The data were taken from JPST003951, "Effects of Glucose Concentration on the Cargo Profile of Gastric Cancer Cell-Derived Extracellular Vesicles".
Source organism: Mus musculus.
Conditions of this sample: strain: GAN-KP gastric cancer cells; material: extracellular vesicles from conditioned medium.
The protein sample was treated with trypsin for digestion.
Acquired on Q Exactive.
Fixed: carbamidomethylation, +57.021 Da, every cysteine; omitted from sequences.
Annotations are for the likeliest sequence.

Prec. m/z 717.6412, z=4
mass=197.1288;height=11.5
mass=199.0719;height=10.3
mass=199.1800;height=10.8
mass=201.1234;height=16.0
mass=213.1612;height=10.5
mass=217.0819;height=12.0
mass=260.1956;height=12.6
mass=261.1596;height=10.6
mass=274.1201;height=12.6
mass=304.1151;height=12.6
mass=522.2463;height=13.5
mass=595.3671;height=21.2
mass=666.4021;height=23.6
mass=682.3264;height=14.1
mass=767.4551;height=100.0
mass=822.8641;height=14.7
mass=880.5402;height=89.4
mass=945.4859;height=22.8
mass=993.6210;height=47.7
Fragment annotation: {"b2": 197.1288, "internal SE-H2O": 199.0719, "internal LS": 201.1234, "internal VL": 213.1612, "internal SE": 217.0819, "internal SW": 274.1201, "internal SES": 304.1151, "y5": 595.3671, "y6": 666.4021, "y7": 767.4551, "y8": 880.5402, "y9": 993.6210}
Hits:
1. VPNDKWFGSGALLSESWILTAAHVLR [0.60]